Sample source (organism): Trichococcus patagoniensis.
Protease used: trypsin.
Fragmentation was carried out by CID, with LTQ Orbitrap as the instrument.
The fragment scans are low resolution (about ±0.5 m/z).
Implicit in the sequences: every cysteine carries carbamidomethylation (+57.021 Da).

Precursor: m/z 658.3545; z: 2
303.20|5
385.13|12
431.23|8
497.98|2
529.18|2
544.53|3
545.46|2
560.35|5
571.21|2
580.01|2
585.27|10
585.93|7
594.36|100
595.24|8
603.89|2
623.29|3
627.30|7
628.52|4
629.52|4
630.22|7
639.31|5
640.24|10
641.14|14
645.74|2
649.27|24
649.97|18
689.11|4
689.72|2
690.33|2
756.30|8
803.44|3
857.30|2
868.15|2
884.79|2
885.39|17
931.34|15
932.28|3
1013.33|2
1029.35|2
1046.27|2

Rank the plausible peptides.
RIDIEEEQRK
Assignment confidence: 99%

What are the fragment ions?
{"303.20": "y2", "385.13": "b3", "431.23": "y3", "560.35": "y4", "571.21": "y9-H2O^2", "585.27": "b9^2", "627.30": "b5", "649.27": "p-H2O^2", "756.30": "b6", "885.39": "b7", "931.34": "y7", "932.28": "y7+i", "1013.33": "b8"}

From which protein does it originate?
DNA-binding response OmpR family regulator (C8U37_10722, A0A2T5ILF3), residues 123 to 132.

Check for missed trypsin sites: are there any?
No cut occurred after R1 and R9, so the count is 2.